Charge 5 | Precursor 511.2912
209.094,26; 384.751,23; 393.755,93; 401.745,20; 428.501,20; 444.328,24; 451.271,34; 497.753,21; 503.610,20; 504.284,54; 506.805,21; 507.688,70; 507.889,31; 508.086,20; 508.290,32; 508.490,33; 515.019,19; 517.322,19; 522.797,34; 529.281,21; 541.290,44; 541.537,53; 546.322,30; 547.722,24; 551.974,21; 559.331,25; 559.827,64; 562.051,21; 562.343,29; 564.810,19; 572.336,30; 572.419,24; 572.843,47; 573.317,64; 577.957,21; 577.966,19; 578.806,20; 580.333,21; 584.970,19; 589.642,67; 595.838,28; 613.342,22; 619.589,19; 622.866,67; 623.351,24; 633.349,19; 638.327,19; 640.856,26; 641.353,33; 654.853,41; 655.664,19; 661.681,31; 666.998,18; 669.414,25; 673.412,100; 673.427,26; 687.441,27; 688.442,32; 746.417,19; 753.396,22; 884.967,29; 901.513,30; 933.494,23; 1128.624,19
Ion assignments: 572.42 [y5], 687.44 [y6], 451.27 [y8++], 572.34 [y10++], 622.87 [y11++], 503.61 [y13+++], 673.41 [b6], 393.76 [b7++], 522.80 [b9++], 573.32 [b10++], 654.85 [b11++], 589.64 [b15+++], 933.49 [b16++], 506.81 [y9-NH3++], 746.42 [y13-NH3++], 384.75 [b7-H2O++], 1128.62 [b10-NH3], 564.81 [b10-NH3++], 753.40 [b13-H2O++], 507.69 [parent-H2O^5], 507.89 [parent-NH3^5], 508.09 [parent-NH3^5 isotope], 508.29 [parent-NH3^5 2nd isotope], 508.49 [parent-NH3^5 3rd isotope]
Interpretation: AFRGLKLEETYTNKDVDKALLK
P(correct): 0.90
Mods: none | Chemical formula: C115H190N30O35 | Error: +7.3 ppm | Share of listed intensity explained: 46% | Bonds covered: 10 of 21 | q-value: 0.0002 | From protein: Hydroxymethylglutaryl-CoA synthase, mitochondrial (Hmgcs2, P54869) | Order taken from the database: A1-K6, N13-K14, K18-K22

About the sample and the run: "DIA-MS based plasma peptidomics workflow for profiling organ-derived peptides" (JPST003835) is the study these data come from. Organism of origin: Mus musculus. The sample: material: liver; extract: endogenous peptide extract. No protease digestion was performed before the peptides were measured. Acquisition instrument: timsTOF HT.